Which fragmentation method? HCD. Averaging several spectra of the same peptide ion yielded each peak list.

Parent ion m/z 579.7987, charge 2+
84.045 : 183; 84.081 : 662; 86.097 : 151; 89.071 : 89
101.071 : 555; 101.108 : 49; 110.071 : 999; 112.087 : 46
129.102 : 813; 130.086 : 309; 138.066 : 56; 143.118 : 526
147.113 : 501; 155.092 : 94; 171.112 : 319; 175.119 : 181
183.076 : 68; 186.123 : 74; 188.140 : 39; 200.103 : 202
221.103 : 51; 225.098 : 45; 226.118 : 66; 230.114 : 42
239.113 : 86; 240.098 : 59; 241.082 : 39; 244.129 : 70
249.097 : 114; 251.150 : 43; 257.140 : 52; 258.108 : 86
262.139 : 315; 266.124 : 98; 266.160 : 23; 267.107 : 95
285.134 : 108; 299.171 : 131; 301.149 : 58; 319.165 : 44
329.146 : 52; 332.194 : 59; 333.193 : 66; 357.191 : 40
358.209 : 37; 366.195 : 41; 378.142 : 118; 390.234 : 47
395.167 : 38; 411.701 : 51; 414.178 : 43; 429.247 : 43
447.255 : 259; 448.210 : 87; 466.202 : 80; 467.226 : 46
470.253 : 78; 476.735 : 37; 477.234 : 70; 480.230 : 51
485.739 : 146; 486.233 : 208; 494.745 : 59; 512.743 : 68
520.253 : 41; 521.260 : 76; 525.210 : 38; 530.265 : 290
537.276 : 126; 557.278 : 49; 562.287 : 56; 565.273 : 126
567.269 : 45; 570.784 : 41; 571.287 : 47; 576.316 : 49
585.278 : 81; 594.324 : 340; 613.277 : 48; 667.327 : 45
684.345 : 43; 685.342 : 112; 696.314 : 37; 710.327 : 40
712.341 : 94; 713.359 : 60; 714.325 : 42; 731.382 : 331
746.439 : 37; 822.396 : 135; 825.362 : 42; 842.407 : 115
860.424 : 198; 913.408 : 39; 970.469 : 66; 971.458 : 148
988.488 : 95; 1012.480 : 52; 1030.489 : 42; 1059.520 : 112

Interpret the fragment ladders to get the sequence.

The precursor appears at m/z 579.7987 with charge 2+; its neutral mass is 1157.583 Da.

Starting from water plus a proton (19.018), the y series reads from the C-terminus:
y1 147.113: +128.095 = K
y2 262.139: +115.026 = D
y3 390.234: +128.095 = K
y4 447.255: +57.021 = G
y5 594.324: +147.069 = F
y6 731.382: +137.058 = H
y7 860.424: +129.042 = E
y8 988.488: +128.064 = Q
y9 1059.520: +71.032 = A
Subtract the last y ion from the whole peptide (MH+): 99.07 = V

For the b series, read from the N-terminus and start from a proton (1.007):
b2 171.112: +170.105 = perhaps A + V, or G + L/I (order unknown)
b3 299.171: +128.059 = Q
b5 565.273: +266.102 = perhaps E + H (order unknown)
b6 712.341: +147.068 = F
b ion 1012.480: +300.139 = perhaps H + Y, or N + W (order unknown)
Last b ion to whole peptide (MH+, less water): 128.10 = K

The match is VAQEHFGKDK (calculated mass 1157.583 Da).

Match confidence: 0.99
Peak identities: 147.11 y1, 262.14 y2, 390.23 y3, 447.26 y4, 594.32 y5, 731.38 y6, 366.20 y6^2, 860.42 y7, 988.49 y8, 494.75 y8^2, 1059.52 y9, 530.27 y9^2, 171.11 b2, 299.17 b3, 565.27 b5, 712.34 b6, 1012.48 b9, 129.10 y1-H2O, 130.09 y1-NH3, 244.13 y2-H2O, 429.25 y4-H2O, 576.32 y5-H2O, 357.19 y6-H2O^2, 842.41 y7-H2O, 970.47 y8-H2O, 971.46 y8-NH3, 485.74 y8-H2O^2, 486.23 y8-NH3^2, 521.26 y9-H2O^2, 143.12 a2, 537.28 a5, 684.35 a6, 571.29 precursor-NH3^2, 186.12 GK internal, 200.10 AQ internal, 230.11 QE-CO internal, 239.11 EH-CO internal, 240.10 QE-H2O internal, 249.10 EH-H2O internal, 257.14 HF-CO internal, 258.11 QE internal, 267.11 EH internal, 285.13 HF internal, 301.15 GKD internal, 329.15 AQE internal, 333.19 FGK internal, 395.17 QEH internal, 414.18 EHF internal, 466.20 AQEH internal, 470.25 HFGK internal, 84.05 immonium E-H2O, 84.08 immonium K-NH3, 101.07 immonium Q, 101.11 immonium K, 110.07 immonium H